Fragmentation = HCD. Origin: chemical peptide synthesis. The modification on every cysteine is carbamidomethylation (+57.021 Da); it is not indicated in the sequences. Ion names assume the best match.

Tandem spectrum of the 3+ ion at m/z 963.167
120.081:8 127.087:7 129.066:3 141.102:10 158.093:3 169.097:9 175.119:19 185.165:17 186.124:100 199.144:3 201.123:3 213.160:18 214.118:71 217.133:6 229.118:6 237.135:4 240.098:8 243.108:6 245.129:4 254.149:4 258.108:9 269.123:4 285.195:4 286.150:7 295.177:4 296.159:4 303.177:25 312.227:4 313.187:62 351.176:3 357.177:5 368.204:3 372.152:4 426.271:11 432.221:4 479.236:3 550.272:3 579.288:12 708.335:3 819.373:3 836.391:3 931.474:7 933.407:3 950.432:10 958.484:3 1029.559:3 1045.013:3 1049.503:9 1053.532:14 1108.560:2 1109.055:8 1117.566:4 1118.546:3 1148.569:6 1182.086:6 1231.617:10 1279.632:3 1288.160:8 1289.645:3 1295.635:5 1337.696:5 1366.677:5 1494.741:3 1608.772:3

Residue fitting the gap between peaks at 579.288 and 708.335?
Here the gap is 129.047, a match for glutamate (E) with its residue mass of 129.043.

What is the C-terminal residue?
That is arginine (R).

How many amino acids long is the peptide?
A total of 24 residues.

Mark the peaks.
175.119 [y1 +R] | 303.177 [y2 +Q] | 432.221 [y3 +E] | 579.288 [y4 +F] | 708.335 [y5 +E] | 836.391 [y6 +Q] | 950.432 [y7 +N] | 1049.503 [y8 +V] | 1148.569 [y9 +V] | 1295.635 [y10 +F] | 1366.677 [y11 +A] | 1494.741 [y12 +Q] | 1608.772 [y13 +N] | 931.474 [y15²⁺ +PR] | 1053.532 [y17²⁺ +PF] | 1117.566 [y18²⁺ +Q] | 1182.086 [y19²⁺ +E] | 1231.617 [y20²⁺ +V] | 1288.160 [y21²⁺ +I] | 1337.696 [y22²⁺ +V] | 214.118 [b2 +NV] | 313.187 [b3 +V] | 426.271 [b4 +I] | 158.093 [y1-NH3] | 286.150 [y2-NH3] | 819.373 [y6-NH3] | 933.407 [y7-NH3] | 1045.013 [y17-NH3²⁺] | 1108.560 [y18-H2O²⁺] | 1109.055 [y18-NH3²⁺] | 1279.632 [y21-NH3²⁺] | 295.177 [b3-H2O] | 296.159 [b3-NH3] | 186.124 [a2] | 285.195 [a3] | 185.165 [internal VI-CO] | 199.144 [internal VV] | 201.123 [internal VE-CO] | 213.160 [internal VI] | 217.133 [internal PF-CO] | 229.118 [internal VE] | 240.098 [internal EQ-H2O] | 243.108 [internal NQ] | 245.129 [internal PF] | 258.108 [internal EQ] | 312.227 [internal VVI] | 357.177 [internal VEQ] | 368.204 [internal PRN] | 372.152 [internal NQE] | 120.081 [immonium F]

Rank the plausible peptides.
NVVIVEQPFPRNQAFVVNQEFEQR
Reliability: confident, 99%
Competing matches: none

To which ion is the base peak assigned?
mz=186.124; ion=a2; description=the first 2 residues (NV), charge 1+, minus CO

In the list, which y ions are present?
y1, y2, y3, y4, y5, y6, y7, y8, y9, y10, y11, y12, y13, y15, y17, y18, y19, y20, y21 and y22.

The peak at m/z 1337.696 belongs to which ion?
m/z: 1337.696 | Ion: y22²⁺ | Description: the last 22 residues (VIVEQPFPRNQAFVVNQEFEQR), charge 2+

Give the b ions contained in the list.
b2, b3 and b4.